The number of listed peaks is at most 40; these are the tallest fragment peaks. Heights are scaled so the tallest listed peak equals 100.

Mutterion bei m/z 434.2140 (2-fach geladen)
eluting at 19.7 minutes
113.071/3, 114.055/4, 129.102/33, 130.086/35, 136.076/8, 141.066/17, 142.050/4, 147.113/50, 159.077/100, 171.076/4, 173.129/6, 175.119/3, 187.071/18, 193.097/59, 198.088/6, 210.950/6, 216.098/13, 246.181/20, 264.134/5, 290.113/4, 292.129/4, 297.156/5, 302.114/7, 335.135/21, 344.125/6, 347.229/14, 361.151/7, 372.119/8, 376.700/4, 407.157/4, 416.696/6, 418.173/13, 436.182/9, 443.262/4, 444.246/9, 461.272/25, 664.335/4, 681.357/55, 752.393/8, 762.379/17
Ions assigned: no assignments
Matches: no peptide assigned

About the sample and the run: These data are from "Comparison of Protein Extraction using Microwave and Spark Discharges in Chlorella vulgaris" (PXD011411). Organism: Chlorella vulgaris. Sample conditions: material: whole cells; treatment: spark discharge; extract: pellet; time: directly processed. The sample was digested using trypsin. Instrument: Q Exactive, HCD.